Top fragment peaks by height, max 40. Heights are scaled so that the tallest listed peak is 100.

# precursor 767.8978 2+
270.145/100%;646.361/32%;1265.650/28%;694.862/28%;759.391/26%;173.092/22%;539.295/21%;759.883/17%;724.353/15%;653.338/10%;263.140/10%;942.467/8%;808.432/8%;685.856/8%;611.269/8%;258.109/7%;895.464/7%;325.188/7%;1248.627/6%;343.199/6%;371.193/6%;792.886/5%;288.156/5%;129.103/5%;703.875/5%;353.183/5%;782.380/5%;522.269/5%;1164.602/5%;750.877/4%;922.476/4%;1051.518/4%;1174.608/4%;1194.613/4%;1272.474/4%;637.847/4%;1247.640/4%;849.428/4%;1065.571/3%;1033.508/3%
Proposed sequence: EAGILENPKNQAPPG
Estimated confidence: 0.99
Modifications: none
Calculated mass: 1533.7787 Da
Intensity explained: 62%
Cleavages seen: 8 of 14
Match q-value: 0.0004
Organism: Homo sapiens
Observed mass: 1533.781 Da
Matched peaks:
| m/z | ion |
|---|---|
| 173.092 | y(2) |
| 270.145 | y(3) |
| 808.432 | y(8) |
| 922.476 | y(9) |
| 1051.518 | y(10) |
| 1164.602 | y(11) |
| 258.109 | b(3) |
| 371.193 | b(4) |
| 1194.613 | b(11) |
| 1265.650 | b(12) |
| 1033.508 | y(10)-H2O |
| 694.862 | y(14)-NH3++ |
| 353.183 | b(4)-H2O |
| 1247.640 | b(12)-H2O |
| 1248.627 | b(12)-NH3 |
| 343.199 | a(4) |
| 759.391 | parent-NH3++ |
| 539.295 | internal-PKNQA |

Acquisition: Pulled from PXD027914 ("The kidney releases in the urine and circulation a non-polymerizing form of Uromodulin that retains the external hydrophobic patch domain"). Taxonomy: Homo sapiens. Sample details: method: Orbitrap Fusion Lumos, chymotrypsin digest, EThcD. The sample was digested using chymotrypsin. MS2 fragmentation method: HCD.